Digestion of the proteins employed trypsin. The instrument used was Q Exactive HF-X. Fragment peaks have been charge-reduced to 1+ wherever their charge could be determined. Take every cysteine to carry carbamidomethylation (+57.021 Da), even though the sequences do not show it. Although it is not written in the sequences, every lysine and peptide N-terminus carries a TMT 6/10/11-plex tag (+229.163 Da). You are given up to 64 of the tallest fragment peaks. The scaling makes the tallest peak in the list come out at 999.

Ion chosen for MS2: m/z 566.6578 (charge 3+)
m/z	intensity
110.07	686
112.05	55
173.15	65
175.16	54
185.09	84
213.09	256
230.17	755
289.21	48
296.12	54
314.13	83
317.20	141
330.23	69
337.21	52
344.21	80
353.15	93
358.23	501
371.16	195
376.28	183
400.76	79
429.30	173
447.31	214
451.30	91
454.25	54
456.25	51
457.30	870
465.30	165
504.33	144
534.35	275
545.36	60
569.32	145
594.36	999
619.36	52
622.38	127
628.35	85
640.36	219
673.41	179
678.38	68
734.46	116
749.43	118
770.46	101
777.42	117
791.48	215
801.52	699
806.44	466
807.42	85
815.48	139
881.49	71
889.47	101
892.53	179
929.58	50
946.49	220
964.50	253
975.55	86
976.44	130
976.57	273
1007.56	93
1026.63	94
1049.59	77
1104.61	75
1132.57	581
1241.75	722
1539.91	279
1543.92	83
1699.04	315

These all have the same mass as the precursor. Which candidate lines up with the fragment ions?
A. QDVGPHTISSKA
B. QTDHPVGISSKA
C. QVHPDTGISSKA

C, that is, QVHPDTGISSKA. How many b and y ions match? 5 for A, 7 for B and 13 for C.

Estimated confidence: 0.99
What each peak is:
m/z 594.36: b3
m/z 457.30: b2
m/z 230.17: tag ion
m/z 110.07: immonium H
m/z 358.23: b1
m/z 806.44: b5
m/z 534.35: y3
m/z 213.09: internal PD
m/z 964.50: b7
m/z 946.49: b7-H2O
m/z 791.48: y6
m/z 447.31: y2
m/z 371.16: internal PDTG
m/z 892.53: y7
m/z 429.30: a2
m/z 734.46: y5
m/z 889.47: b6-H2O
m/z 1007.56: y8
m/z 185.09: internal PD-CO
m/z 314.13: internal PDT
m/z 1104.61: y9
m/z 330.23: a1
m/z 454.25: b6++
m/z 296.12: internal PDT-H2O